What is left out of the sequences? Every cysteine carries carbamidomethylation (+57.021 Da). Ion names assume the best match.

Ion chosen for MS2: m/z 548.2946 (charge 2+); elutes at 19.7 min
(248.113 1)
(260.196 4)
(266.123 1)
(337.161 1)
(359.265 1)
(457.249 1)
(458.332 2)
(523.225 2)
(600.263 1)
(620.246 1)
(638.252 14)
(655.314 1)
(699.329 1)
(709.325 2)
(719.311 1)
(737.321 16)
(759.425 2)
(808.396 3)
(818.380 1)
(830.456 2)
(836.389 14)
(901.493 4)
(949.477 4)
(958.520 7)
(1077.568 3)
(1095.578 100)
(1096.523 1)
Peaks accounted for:
260.196 → y2
359.265 → y3
458.332 → y4
759.425 → y7
830.456 → y8
901.493 → y9
958.520 → y10
266.123 → b3
337.161 → b4
523.225 → b6
638.252 → b7
737.321 → b8
836.389 → b9
949.477 → b10
248.113 → b3-H2O
620.246 → b7-H2O
719.311 → b8-H2O
818.380 → b9-H2O
709.325 → a8
808.396 → a9
1095.578 → parent
Call: HGAAGEDVVLK
Probability: 0.99
PTMs: none
Molecular formula: C47H78N14O16
Share of listed intensity explained: 95%
Order taken from the database: G5-E6

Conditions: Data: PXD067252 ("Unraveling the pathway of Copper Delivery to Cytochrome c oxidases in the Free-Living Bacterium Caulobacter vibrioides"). The material is from Caulobacter vibrioides NA1000. Recorded for this sample: strain: NA1000; material: whole cells. The sample was digested using trypsin. Data acquired on timsTOF Pro.